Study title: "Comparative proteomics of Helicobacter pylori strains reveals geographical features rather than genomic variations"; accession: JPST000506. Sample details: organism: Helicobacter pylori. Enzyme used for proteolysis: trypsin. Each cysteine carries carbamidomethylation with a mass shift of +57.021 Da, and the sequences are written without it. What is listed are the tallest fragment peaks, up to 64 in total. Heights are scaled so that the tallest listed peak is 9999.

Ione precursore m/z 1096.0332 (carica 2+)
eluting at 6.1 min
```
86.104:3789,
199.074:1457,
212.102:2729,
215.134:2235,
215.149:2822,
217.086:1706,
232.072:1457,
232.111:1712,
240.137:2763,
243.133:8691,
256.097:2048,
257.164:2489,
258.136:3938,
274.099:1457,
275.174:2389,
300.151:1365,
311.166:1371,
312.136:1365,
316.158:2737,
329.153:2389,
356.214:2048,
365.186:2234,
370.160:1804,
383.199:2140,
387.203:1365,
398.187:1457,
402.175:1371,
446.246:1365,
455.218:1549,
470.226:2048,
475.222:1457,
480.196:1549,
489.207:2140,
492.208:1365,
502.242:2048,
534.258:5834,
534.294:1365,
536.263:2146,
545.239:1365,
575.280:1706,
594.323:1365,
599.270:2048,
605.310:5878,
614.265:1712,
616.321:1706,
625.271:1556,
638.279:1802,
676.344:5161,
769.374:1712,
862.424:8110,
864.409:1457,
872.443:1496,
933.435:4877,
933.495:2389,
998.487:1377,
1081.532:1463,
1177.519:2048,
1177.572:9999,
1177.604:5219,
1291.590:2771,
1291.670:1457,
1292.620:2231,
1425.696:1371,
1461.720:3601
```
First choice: IELGTDTGLNPFAWAACVQK (confidence 0.90)
Monoisotopic mass: 2190.0779 Da; Share of listed intensity explained: 31%; Bond coverage: 8 of 19; Neutral mass: 2190.052 Da; Residues whose order the peaks leave open: I1-E2, G4-T7, G8-N10, P11-A13, A16-V18, Q19-K20
Assigned peaks:
b2	243.13
y2	275.17
b3	356.21
int. PFAW	502.24
y5	605.31
y6	676.34
b8-H2O	769.37
y7	862.42
y10	1177.57
y13	1461.72